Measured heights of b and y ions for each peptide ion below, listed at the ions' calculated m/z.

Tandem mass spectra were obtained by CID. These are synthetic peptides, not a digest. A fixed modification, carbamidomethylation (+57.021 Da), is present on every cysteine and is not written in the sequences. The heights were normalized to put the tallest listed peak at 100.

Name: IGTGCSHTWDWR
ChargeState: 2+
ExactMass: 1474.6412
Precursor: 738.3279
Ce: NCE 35
mz: [1115.458, 361.198, 763.352, 653.275, 713.304, 681.786, 662.305, 987.443, 900.411, 1000.431, 814.351, 602.751, 476.225, 574.241, 1301.537, 1147.474, 576.245, 1204.495, 558.232, 489.213, 651.272, 494.225, 272.160, 1362.564, 357.155, 329.182, 1305.543]
int: [100, 90, 12, 11, 10, 9, 8, 8, 8, 5, 5, 4, 4, 4, 3, 2, 2, 2, 1, 1, 1, 1, 1, 1, 1, 1, 1]
ion: ["b10", "y2", "y5", "y10^2+", "b7", "y11^2+", "y4", "y7", "y6", "b9", "b8", "y9^2+", "y3", "y8^2+", "b11", "y8", "b6", "y9", "b10^2+", "b5", "b11^2+", "y7^2+", "b3", "y11", "b7^2+", "b4", "y10"]

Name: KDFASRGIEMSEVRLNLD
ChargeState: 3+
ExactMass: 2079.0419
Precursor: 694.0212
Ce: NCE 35
mz: [976.481, 918.967, 676.319, 917.467, 611.798, 945.500, 630.357, 729.425, 974.009, 875.473, 568.282, 858.468, 809.914, 845.433, 549.267, 603.295, 803.904, 860.446, 1076.541, 762.389, 659.837, 502.762, 538.774, 725.853, 766.398, 247.129, 462.235, 473.254, 361.172, 474.256, 438.240, 1004.516, 244.129, 391.198, 1205.583, 1375.689, 1135.556, 353.188, 705.368, 1222.589, 688.348, 365.216, 1351.631, 275.137, 1318.667, 1450.699, 1606.801, 1531.790]
int: [100, 33, 30, 18, 14, 13, 12, 11, 10, 10, 7, 7, 7, 6, 6, 6, 5, 5, 5, 4, 4, 4, 4, 3, 3, 3, 3, 3, 3, 2, 2, 2, 2, 1, 1, 1, 1, 1, 1, 1, 1, 1, 1, 1, 1, 1, 1, 1]
ion: ["y17^2+", "y16^2+", "b12^2+", "b16^2+", "b11^2+", "y8", "y5", "y6", "b17^2+", "b8", "b10^2+", "y7", "y14^2+", "y15^2+", "b5", "y10^2+", "b14^2+", "b15^2+", "y9", "b7", "y11^2+", "b9^2+", "y9^2+", "b13^2+", "y13^2+", "y2", "b4", "y8^2+", "y3", "y4", "b8^2+", "b9", "b2", "b3", "y10", "y12", "b10", "b6^2+", "b6", "b11", "y12^2+", "y6^2+", "b12", "b5^2+", "y11", "b13", "b14", "y13"]

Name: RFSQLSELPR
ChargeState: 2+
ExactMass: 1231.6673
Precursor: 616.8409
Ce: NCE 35
mz: [848.426, 385.256, 961.510, 1076.573, 601.330, 929.505, 272.172, 1058.563, 714.414, 719.383, 632.352, 519.267, 842.473, 175.119, 514.298, 391.209, 304.177, 529.785, 481.259, 316.679, 357.711, 301.169]
int: [100, 59, 53, 28, 15, 12, 9, 8, 6, 6, 5, 4, 3, 3, 2, 2, 1, 1, 1, 1, 1, 1]
ion: ["b7", "y3", "b8", "y9", "y5", "y8", "y2", "b9", "y6", "b6", "b5", "b4", "y7", "y1", "y4", "b3", "b2", "b9^2+", "b8^2+", "b5^2+", "y6^2+", "y5^2+"]

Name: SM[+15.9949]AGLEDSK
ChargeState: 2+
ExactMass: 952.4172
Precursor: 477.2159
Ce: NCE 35
mz: [719.357, 720.287, 648.320, 235.075, 234.145, 306.112, 807.319, 349.172, 591.298, 433.700, 363.133, 605.260, 147.113, 296.153, 360.182, 324.664, 866.392, 239.611, 476.217]
int: [100, 48, 36, 25, 18, 13, 8, 7, 6, 6, 4, 3, 2, 1, 1, 1, 1, 1, 1]
ion: ["y7", "b7", "y6", "b2", "y2", "b3", "b8", "y3", "y5", "y8^2+", "b4", "b6", "y1", "y5^2+", "y7^2+", "y6^2+", "y8", "y4^2+", "b5"]

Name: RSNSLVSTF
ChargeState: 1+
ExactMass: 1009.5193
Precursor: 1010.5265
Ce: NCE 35
mz: [845.448, 744.400, 657.368, 445.215, 358.183, 558.299, 653.350, 566.318, 767.393, 453.234]
int: [100, 37, 32, 22, 16, 16, 6, 4, 3, 1]
ion: ["b8", "b7", "b6", "b4", "b3", "b5", "y6", "y5", "y7", "y4"]

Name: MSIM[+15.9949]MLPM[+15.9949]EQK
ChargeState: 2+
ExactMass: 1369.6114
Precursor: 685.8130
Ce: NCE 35
mz: [648.302, 892.427, 723.324, 761.386, 576.777, 1039.462, 479.199, 610.240, 1224.513, 1096.455, 520.235, 620.293, 967.412, 275.171, 332.164, 404.214, 551.249, 820.377, 1152.546, 1239.578, 219.080, 381.197, 446.717]
int: [100, 27, 27, 26, 26, 16, 9, 7, 6, 5, 5, 4, 3, 2, 2, 2, 2, 1, 1, 1, 1, 1, 1]
ion: ["y5", "y7", "b6", "y6", "y9^2+", "y8", "b4", "b5", "b10", "b9", "y8^2+", "y10^2+", "b8", "y2", "b3", "y3", "y4", "b7", "y9", "y10", "b2", "y6^2+", "y7^2+"]

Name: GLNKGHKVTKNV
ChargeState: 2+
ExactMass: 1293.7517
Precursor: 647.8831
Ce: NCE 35
mz: [532.322, 882.516, 589.344, 834.494, 562.830, 735.426, 688.435, 461.272, 607.331, 935.542, 1063.637, 505.809, 360.224, 560.340, 825.494, 232.129, 1010.611, 470.272, 468.275, 413.251, 285.156, 619.372, 1124.653, 417.751, 368.217]
int: [100, 41, 40, 30, 23, 16, 16, 15, 14, 12, 12, 9, 7, 7, 7, 5, 5, 4, 4, 3, 3, 2, 1, 1, 1]
ion: ["b10^2+", "y8", "b11^2+", "b8", "y10^2+", "b7", "y6", "y4", "b6", "b9", "b10", "y9^2+", "y3", "y5", "y7", "y2", "y9", "b5", "b9^2+", "b4", "b3", "y11^2+", "y10", "b8^2+", "b7^2+"]

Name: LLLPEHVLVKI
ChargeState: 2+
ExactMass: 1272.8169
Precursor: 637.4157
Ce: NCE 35
mz: [934.572, 524.332, 571.418, 1014.635, 571.868, 467.790, 227.175, 260.197, 580.874, 1047.656, 340.259, 802.482, 915.566, 472.349, 359.265, 566.355, 708.477, 1142.730, 458.287, 419.263, 703.414, 837.519, 437.312, 352.211, 354.742, 1160.740, 286.213]
int: [100, 80, 66, 65, 61, 38, 29, 25, 20, 13, 11, 8, 8, 8, 7, 5, 4, 4, 4, 3, 2, 2, 2, 1, 1, 1, 1]
ion: ["y8", "y9^2+", "y5", "b9", "b10^2+", "y8^2+", "b2", "y2", "y10^2+", "y9", "b3", "b7", "b8", "y4", "y3", "b5", "y6", "b10", "b8^2+", "y7^2+", "b6", "y7", "b4", "b6^2+", "y6^2+", "y10", "y5^2+"]

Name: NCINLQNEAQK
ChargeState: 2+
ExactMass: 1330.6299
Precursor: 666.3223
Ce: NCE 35
mz: [944.480, 1057.473, 1057.564, 717.353, 589.294, 275.081, 275.171, 830.437, 388.165, 615.292, 346.208, 1185.532, 502.208, 743.350, 475.251, 986.436, 609.301, 857.393, 529.285, 472.743, 359.180, 1217.594]
int: [100, 70, 70, 48, 38, 34, 34, 31, 29, 26, 15, 15, 14, 14, 13, 11, 11, 5, 4, 2, 1, 1]
ion: ["y8", "b9", "y9", "y6", "y5", "b2", "y2", "y7", "b3", "b5", "y3", "b10", "b4", "b6", "y4", "b8", "y10^2+", "b7", "y9^2+", "y8^2+", "y6^2+", "y10"]